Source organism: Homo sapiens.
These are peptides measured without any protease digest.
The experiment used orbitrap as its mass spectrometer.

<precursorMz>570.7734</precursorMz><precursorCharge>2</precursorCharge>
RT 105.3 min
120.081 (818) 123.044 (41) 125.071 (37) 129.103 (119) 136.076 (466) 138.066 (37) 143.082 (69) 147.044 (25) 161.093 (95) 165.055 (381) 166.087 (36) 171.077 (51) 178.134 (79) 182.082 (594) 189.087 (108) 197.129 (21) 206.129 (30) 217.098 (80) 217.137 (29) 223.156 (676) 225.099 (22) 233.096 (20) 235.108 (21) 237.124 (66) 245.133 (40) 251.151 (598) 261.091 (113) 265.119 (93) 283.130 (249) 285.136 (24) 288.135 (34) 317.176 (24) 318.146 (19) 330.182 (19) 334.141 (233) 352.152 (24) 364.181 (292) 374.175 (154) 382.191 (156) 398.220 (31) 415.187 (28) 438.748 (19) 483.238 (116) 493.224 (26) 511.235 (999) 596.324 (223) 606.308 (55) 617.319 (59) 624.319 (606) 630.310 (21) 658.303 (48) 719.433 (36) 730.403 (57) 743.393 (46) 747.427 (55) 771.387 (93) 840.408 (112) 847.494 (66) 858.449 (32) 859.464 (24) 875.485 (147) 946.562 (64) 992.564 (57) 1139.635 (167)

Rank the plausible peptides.
HIMEIFSTY
Certainty: secure

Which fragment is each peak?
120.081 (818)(immonium F) 123.044 (41)(?) 125.071 (37)(?) 129.103 (119)(?) 136.076 (466)(immonium Y) 138.066 (37)(?) 143.082 (69)(?) 147.044 (25)(?) 161.093 (95)(int. ST-CO) 165.055 (381)(?) 166.087 (36)(?) 171.077 (51)(int. ST-H2O) 178.134 (79)(?) 182.082 (594)(y1) 189.087 (108)(int. ST) 197.129 (21)(?) 206.129 (30)(?) 217.098 (80)(int. FS-H2O) 217.137 (29)(int. IM-CO) 223.156 (676)(a2) 225.099 (22)(?) 233.096 (20)(int. ME-CO) 235.108 (21)(int. FS) 237.124 (66)(?) 245.133 (40)(int. IM) 251.151 (598)(b2) 261.091 (113)(int. ME) 265.119 (93)(y2-H2O) 283.130 (249)(y2) 285.136 (24)(?) 288.135 (34)(?) 317.176 (24)(?) 318.146 (19)(?) 330.182 (19)(?) 334.141 (233)(?) 352.152 (24)(y3-H2O) 364.181 (292)(b3-H2O) 374.175 (154)(int. IME) 382.191 (156)(b3) 398.220 (31)(?) 415.187 (28)(?) 438.748 (19)(?) 483.238 (116)(a4) 493.224 (26)(b4-H2O) 511.235 (999)(b4) 596.324 (223)(a5) 606.308 (55)(b5-H2O) 617.319 (59)(?) 624.319 (606)(b5) 630.310 (21)(y5) 658.303 (48)(?) 719.433 (36)(?) 730.403 (57)(?) 743.393 (46)(a6) 747.427 (55)(?) 771.387 (93)(b6) 840.408 (112)(b7-H2O) 847.494 (66)(?) 858.449 (32)(?) 859.464 (24)(?) 875.485 (147)(?) 946.562 (64)(?) 992.564 (57)(?) 1139.635 (167)(?)

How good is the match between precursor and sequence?
Expected m/z 570.7733; deviation +0.1 ppm.

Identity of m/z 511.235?
m/z: 511.235 | Ion: b4 | Description: the first 4 residues (HIME), charge 1+